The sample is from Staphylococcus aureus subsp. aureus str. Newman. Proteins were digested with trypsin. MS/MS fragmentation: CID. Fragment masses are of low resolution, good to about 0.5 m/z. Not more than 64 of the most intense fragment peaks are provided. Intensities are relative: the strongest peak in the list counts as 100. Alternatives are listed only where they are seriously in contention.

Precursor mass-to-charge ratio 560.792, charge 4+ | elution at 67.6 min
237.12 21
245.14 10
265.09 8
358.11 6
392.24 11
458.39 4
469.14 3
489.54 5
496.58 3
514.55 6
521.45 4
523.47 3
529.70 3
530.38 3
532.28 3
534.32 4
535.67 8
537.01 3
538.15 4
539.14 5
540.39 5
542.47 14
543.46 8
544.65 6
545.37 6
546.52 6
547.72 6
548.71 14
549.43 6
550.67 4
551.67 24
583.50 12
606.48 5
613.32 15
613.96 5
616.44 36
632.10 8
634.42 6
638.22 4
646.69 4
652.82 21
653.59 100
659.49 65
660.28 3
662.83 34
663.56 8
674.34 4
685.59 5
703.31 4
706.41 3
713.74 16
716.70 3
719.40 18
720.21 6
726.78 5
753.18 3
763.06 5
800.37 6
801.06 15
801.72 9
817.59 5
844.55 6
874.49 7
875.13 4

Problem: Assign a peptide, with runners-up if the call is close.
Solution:
#1 TYEVM[Oxidation]YIVR[Label:13C(6)15N(4)]PNIEEDAK[Label:13C(6)15N(2)]K[Label:13C(6)15N(2)] [confident]

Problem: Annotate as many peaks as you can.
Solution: a(2)+ (237.12); b(2)+ (265.09); y(9)++ (530.38); y(14)+++ (583.50); y(5)+ (606.48); y(10)++ (613.32); y(15)+++ (616.44); y(16)+++ (659.49); y(11)++ (662.83); y(17)+++ (713.74); y(12)++ (719.40); y(13)++ (801.06)

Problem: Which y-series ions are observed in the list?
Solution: y5, y9, y10, y11, y12, y13, y14, y15, y16 and y17.

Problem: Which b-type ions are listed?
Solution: b2.

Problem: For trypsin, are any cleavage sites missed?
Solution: Zero.